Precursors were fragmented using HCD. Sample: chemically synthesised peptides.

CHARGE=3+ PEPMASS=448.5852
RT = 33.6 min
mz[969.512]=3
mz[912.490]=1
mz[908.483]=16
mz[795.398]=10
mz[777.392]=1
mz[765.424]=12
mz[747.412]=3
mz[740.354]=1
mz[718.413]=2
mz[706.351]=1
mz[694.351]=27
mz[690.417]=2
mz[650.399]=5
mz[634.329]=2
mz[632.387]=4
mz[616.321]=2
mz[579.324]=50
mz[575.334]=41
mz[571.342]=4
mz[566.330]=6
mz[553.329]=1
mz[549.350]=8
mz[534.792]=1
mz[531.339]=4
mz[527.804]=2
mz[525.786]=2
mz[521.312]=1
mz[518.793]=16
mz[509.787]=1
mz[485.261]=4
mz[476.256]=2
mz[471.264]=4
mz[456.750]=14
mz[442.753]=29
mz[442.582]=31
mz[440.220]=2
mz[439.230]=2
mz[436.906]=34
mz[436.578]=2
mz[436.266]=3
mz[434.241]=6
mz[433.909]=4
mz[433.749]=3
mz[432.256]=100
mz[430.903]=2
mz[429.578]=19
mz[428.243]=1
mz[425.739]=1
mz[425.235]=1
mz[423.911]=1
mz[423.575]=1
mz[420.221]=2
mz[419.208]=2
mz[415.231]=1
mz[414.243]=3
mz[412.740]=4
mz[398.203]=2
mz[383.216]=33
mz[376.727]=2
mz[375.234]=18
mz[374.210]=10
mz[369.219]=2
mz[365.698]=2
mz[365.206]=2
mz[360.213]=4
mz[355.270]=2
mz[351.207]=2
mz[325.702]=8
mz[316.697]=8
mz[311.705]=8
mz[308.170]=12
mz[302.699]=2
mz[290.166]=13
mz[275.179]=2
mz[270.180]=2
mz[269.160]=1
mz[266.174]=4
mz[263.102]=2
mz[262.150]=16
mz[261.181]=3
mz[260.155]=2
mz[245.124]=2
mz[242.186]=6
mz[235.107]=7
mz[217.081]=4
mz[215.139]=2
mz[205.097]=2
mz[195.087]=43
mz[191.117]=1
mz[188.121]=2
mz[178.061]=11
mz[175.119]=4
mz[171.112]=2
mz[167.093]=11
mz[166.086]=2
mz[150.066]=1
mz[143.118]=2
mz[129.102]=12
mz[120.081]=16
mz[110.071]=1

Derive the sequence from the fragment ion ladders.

The uncharged mass of the precursor at m/z 448.5852 (3+) is 1342.734 Da.

y series, C-terminal residue first, counted from water plus a proton (19.018):
y1 175.119: +156.101 = R
y2 262.150: +87.031 = S
y3 375.234: +113.084 = L/I
y4 432.256: +57.022 = G
y5 579.324: +147.068 = F
y6 694.351: +115.027 = D
y7 795.398: +101.047 = T
y8 908.483: +113.085 = L/I
The gap from the last y ion to the whole peptide (MH+) is 435.26, which corresponds to a stretch that the mass alone does not identify

With a proton (1.007) as the starting point, the b ladder from the N-terminus reads:
b2 195.087: +194.080 = a gap that fits G + H (order open)
b3 308.170: +113.083 = L/I
b4 436.266: +128.096 = K
b5 549.350: +113.084 = L/I
b6 650.399: +101.049 = T
b7 765.424: +115.025 = D
b8 912.490: +147.066 = F
b9 969.512: +57.022 = G
Delta (MH+ - H2O - last b): 356.22 = a stretch that the mass alone does not identify

The steps fix <gap 194.080>LKLTDFGLSR, where a mass stands for residues that they leave open. I and L are not distinguished.

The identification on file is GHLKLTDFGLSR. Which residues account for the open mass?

Gap 194.080 -> GH (194.080)
Total: 1342.736 Da calculated, 1342.734 Da from the precursor.

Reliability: 99%
Ion assignments:
175.119,y1
262.150,y2
375.234,y3
188.121,y3 2+
432.256,y4
579.324,y5
290.166,y5 2+
694.351,y6
795.398,y7
398.203,y7 2+
908.483,y8
518.793,y9 2+
575.334,y10 2+
429.578,y11 3+
195.087,b2
308.170,b3
436.266,b4
549.350,b5
275.179,b5 2+
650.399,b6
325.702,b6 2+
765.424,b7
383.216,b7 2+
912.490,b8
456.750,b8 2+
969.512,b9
485.261,b9 2+
245.124,y2-NH3
414.243,y4-H2O
415.231,y4-NH3
777.392,y7-H2O
509.787,y9-H2O 2+
566.330,y10-H2O 2+
531.339,b5-H2O
266.174,b5-H2O 2+
632.387,b6-H2O
316.697,b6-H2O 2+
747.412,b7-H2O
374.210,b7-H2O 2+
476.256,b9-H2O 2+
167.093,a2
442.582,parent-H2O 3+
143.118,int. GL-CO
171.112,int. GL
205.097,int. FG
215.139,int. LT
217.081,int. TD
235.107,int. DF-CO
242.186,int. LK
263.102,int. DF
355.270,int. LKL
110.071,H immonium
120.081,F immonium